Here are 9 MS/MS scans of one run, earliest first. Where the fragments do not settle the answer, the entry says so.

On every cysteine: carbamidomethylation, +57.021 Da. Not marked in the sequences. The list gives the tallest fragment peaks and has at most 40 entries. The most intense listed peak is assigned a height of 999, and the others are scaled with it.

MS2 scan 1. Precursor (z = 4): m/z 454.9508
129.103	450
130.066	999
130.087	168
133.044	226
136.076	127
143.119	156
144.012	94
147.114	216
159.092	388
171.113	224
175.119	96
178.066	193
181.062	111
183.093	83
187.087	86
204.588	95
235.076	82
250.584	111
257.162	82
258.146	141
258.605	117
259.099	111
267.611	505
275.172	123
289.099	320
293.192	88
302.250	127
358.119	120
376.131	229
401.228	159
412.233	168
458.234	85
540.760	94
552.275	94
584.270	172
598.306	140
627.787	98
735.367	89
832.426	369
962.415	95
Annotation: y1 147.114; y2 275.172; y3 412.233; y4 598.306; y5 735.367; y6 832.426; y8²⁺ 540.760; y9²⁺ 584.270; y10²⁺ 627.787; b2 289.099; b3 376.131; y1-H2O 129.103; y1-NH3 130.087; y2-H2O 257.162; y2-NH3 258.146; y7-H2O²⁺ 458.234; y9-CH4SO²⁺ 552.275; b3-H2O 358.119; a1 133.044; int. SM[Oxidation] 235.076; W immonium 159.092
Sequence: CQSWSSM[Oxidation]TPHWHQK isolated at M+1, near certain
Theoretical neutral mass: 1814.7617 Da; Intensity explained: 52%

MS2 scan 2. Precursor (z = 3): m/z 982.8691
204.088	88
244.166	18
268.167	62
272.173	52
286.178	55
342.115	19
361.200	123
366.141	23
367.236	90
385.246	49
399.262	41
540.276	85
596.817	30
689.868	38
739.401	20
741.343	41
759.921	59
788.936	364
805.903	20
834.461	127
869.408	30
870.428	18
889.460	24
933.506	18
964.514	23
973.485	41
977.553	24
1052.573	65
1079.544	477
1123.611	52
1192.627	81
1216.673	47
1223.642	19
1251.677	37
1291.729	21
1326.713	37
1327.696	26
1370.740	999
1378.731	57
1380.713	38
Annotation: none
Sequence: not identified

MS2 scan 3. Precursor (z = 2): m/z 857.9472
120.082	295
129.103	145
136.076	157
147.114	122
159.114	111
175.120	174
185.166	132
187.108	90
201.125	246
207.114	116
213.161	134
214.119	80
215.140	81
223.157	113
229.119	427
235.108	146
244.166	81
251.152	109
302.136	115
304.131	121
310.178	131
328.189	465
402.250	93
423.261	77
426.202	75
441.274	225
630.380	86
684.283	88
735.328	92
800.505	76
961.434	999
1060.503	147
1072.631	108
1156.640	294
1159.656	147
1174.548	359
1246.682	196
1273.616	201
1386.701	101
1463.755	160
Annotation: y1 147.114; y8 961.434; y9 1060.503; y10 1174.548; y11 1273.616; y12 1386.701; b2 229.119; b3 328.189; b4 441.274; y1-H2O 129.103; b3-H2O 310.178; b4-H2O 423.261; a2 201.125; int. VL-CO 185.166; int. VL 213.161; int. VN 214.119; int. PEAQ 426.202; int. PEAQEE 684.283
Sequence: EVVLVNVPEAQEEMK isolated at M+1, near certain
Theoretical neutral mass: 1712.8655 Da; Intensity explained: 58%

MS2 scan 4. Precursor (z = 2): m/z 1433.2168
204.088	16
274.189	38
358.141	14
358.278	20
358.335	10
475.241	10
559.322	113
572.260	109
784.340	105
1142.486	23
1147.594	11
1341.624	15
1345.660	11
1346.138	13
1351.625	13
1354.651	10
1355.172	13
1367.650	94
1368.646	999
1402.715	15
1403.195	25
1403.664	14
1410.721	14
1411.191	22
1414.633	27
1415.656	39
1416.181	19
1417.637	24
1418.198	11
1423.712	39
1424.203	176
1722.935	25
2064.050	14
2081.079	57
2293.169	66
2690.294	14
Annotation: y16 1722.935; y19 2081.079; y21 2293.169; b4 572.260; b6 784.340; b9 1142.486; b24 2690.294; b24²⁺ 1345.660; y19-NH3 2064.050; prec-H2O²⁺ 1423.712; prec-NH3²⁺ 1424.203
Sequence: NWRDPDQTEGLGLAYLSSHIAHVER isolated at M+1, toss-up

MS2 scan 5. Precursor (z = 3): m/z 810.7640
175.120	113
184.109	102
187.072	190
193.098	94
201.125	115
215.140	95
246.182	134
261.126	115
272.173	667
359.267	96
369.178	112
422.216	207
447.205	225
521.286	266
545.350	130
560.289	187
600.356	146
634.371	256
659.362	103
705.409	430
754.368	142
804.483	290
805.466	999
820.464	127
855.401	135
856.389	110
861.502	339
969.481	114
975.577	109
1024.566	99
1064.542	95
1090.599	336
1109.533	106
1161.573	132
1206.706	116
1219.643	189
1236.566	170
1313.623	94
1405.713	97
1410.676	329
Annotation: y2 246.182; y3 359.267; y4 545.350; y6 805.466; y8 975.577; y9 1090.599; y10 1219.643; y12 1405.713; b4 422.216; b5 521.286; b6 634.371; b7 705.409; b8 804.483; b9 861.502; b10 1024.566; int. GE 187.072; int. PY 261.126; int. PYW 447.205; int. IPYW 560.289; int. PYWIV 659.362
Sequence: VNHAVLAVGYGEEN[Deamidated]GIPYWIVK isolated at M+1, very likely
Theoretical neutral mass: 2428.2427 Da; Intensity explained: 61%

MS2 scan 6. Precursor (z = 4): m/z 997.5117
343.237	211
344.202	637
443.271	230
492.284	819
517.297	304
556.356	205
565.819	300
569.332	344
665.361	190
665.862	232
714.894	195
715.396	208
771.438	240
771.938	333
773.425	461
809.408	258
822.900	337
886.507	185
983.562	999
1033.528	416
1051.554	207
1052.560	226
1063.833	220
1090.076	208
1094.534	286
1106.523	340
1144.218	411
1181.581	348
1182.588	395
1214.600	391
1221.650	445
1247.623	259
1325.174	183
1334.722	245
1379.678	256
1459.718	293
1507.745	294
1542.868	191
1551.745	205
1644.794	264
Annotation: y5 517.297; y7 809.408; y12 1379.678; y13 1507.745; y14 1644.794; y14²⁺ 822.900; y19²⁺ 1094.534; y31³⁺ 1181.581; y32³⁺ 1214.600; y33³⁺ 1247.623; b3 344.202; b4 443.271; b5 556.356
Sequence: MLVVLLQGTREEDDVVSEDLVHQDVQDLYEAGELK isolated at M+2, very likely
Theoretical neutral mass: 3983.9674 Da; Intensity explained: 32%

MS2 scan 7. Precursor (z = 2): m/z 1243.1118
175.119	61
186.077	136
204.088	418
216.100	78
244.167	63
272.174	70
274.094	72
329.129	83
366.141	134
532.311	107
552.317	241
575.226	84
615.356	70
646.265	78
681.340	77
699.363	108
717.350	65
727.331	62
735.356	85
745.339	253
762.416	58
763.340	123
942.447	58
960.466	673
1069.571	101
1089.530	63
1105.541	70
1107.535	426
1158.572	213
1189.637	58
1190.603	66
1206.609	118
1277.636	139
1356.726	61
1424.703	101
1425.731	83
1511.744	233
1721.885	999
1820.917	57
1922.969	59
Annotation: y5 532.311; y9 960.466; y10 1107.535; y11 1206.609; y12 1277.636; y13 1424.703; y14 1511.744; y16 1721.885; y17 1820.917; b8 763.340; y9-H2O 942.447; y10-H2O 1089.530; b7-H2O 646.265; b8-H2O 745.339; a8 735.356; int. PISFAV 615.356
Sequence: GIGM[Oxidation]GMTVPISFAVFPSEDGSLQK isolated at M+1, toss-up; alternatively GIGMGM[Oxidation]TVPISFAVFPSEDGSLQK isolated at M+1, toss-up
Too few site-determining ions to place the modification firmly.

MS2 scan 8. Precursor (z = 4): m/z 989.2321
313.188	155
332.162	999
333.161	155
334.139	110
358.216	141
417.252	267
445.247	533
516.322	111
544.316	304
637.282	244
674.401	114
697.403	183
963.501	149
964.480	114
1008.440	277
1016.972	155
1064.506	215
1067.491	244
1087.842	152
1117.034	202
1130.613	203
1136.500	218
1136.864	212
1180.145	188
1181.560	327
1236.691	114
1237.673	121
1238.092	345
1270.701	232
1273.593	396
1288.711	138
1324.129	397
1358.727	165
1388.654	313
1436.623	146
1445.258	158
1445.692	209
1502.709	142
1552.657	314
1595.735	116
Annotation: y9 1008.440; y10 1136.500; y11²⁺ 637.282; y12 1436.623; y17²⁺ 1016.972; y18²⁺ 1067.491; y19²⁺ 1117.034; y20²⁺ 1181.560; y21²⁺ 1238.092; y23²⁺ 1324.129; y24²⁺ 1388.654; y26²⁺ 1502.709; y28²⁺ 1595.735; y29³⁺ 1087.842; y30³⁺ 1136.864; b3 332.162; b4 445.247; b5 544.316; a4 417.252; a5 516.322; int. QAL 313.188; int. FAD 334.139; int. PFI 358.216
Sequence: SPFIVFADADLETALEVTHQALFYHQGQCCVAASR isolated at M+2, near certain
Theoretical neutral mass: 3950.8720 Da; Intensity explained: 66%

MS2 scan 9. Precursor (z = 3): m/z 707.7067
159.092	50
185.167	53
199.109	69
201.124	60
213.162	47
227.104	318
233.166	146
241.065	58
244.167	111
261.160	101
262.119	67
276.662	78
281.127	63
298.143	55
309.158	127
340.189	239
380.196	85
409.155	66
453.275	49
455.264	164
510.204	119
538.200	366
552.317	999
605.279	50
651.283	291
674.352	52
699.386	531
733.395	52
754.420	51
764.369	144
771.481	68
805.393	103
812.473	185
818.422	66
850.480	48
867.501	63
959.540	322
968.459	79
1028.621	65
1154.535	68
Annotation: y2 244.167; y4 455.264; y5 552.317; y5²⁺ 276.662; y6 699.386; y7 812.473; y8 959.540; int. PE-CO 199.109; int. PE 227.104; int. FI-CO 233.166; int. FI 261.160; int. APE 298.143; int. PPN 309.158; int. PEL 340.189
Sequence: CPAPELPGGPSVFIFPPNPK, toss-up

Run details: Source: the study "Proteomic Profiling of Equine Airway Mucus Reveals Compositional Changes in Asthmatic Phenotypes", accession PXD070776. The sample under study is from Equus caballus. The study asks how the protein composition of airway mucus changes in equine asthma. Mucus was isolated from bronchoalveolar lavage fluid of healthy horses and of horses with mild to moderate or severe asthma, mostly in technical triplicate, and quantified by label-free proteomics. Experimental condition: material: airway mucus from bronchoalveolar lavage fluid; extract: Alcian Blue precipitated mucus pellet, FASP tryptic digest. The digesting enzyme was trypsin. Measured on Q Exactive HF (HCD).